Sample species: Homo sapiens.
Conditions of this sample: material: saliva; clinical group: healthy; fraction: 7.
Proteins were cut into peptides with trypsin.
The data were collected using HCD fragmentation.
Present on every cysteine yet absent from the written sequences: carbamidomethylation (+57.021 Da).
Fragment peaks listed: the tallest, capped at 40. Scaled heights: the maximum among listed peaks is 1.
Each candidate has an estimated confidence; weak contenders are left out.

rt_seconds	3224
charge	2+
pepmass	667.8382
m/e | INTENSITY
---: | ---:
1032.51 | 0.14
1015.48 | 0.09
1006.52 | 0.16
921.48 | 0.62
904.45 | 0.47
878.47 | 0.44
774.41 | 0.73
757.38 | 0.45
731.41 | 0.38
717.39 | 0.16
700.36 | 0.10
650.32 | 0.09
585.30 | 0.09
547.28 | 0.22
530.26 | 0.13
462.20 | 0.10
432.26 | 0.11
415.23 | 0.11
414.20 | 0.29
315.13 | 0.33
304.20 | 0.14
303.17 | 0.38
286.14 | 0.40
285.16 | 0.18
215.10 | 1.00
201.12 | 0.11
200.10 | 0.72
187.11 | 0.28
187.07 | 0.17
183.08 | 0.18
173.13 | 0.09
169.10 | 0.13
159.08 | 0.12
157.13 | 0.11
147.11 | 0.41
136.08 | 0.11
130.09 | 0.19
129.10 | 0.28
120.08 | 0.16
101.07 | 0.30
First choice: VDAQFGGIDQ[Deamidated]RK [moderate, 80%]; VDAQFGGIDQR[Deamidated]K [very weak, 15%]
Measured neutral mass: 1333.662 Da
Explained peaks (top candidate):
| m/z | ion |
|---|---|
| 101.07 | immonium Q |
| 120.08 | immonium F |
| 129.10 | y1-H2O |
| 130.09 | y1-NH3 |
| 147.11 | y1 |
| 159.08 | internal-DA-CO |
| 187.07 | internal-DA |
| 187.11 | a2 |
| 200.10 | internal-AQ |
| 215.10 | b2 |
| 286.14 | b3 |
| 315.13 | internal-DAQ |
| 414.20 | b4 |
| 415.23 | y3-NH3 |
| 432.26 | y3 |
| 462.20 | internal-DAQF |
| 530.26 | y4-NH3 |
| 547.28 | y4 |
| 700.36 | y6-NH3 |
| 717.39 | y6 |
| 757.38 | y7-NH3 |
| 774.41 | y7 |
| 904.45 | y8-NH3 |
| 921.48 | y8 |
| 1032.51 | y9-NH3 |